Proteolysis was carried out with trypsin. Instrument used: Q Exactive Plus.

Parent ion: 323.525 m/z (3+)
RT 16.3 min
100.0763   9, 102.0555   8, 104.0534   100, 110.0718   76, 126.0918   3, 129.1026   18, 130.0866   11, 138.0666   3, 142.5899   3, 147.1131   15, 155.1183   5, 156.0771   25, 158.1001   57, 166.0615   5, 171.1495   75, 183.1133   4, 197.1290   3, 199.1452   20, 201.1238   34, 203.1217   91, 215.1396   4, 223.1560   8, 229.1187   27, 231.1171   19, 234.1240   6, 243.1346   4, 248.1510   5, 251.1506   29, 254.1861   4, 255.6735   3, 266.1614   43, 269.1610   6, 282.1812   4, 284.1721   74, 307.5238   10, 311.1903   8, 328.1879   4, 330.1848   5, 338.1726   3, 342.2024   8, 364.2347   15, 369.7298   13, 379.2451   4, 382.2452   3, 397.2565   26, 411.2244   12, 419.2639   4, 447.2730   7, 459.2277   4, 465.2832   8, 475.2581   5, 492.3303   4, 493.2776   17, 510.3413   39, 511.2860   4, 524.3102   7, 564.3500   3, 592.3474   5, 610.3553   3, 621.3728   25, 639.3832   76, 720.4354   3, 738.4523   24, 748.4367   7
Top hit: MVVELLHK [0.99]
Modifications: none | Monoisotopic mass: 967.5525 Da | Share of listed intensity explained: 81% | Backbone bonds with an ion: 7 of 7 | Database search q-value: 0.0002 | Precursor neutral mass: 967.553 Da | Order not fixed by the main ion series: none
Peak assignments: imm(M) 104.0534, a2 203.1217, imm(H) 110.0718, y5 639.3832, int VV-CO 171.1495, y2 284.1721, y2-H2O 266.1614, y4 510.3413, int VE-CO 201.1238, int LH 251.1506, int VE 229.1187, y3 397.2565, y5-H2O 621.3728, y6 738.4523, int VV 199.1452, b2 231.1171, y1-H2O 129.1026, int ELLH 493.2776, y1 147.1131, int LLH 364.2347, y6++ 369.7298, y1-NH3 130.0866, imm(E) 102.0555, y5-H2O++ 311.1903, int LH-CO 223.1560, int VEL 342.2024, b3 330.1848, int VVE 328.1879, int EL 243.1346, y7++ 419.2639, y3-H2O 379.2451, y4-H2O 492.3303, int EL-CO 215.1396, b4 459.2277, y2++ 142.5899, y4++ 255.6735, y6-H2O 720.4354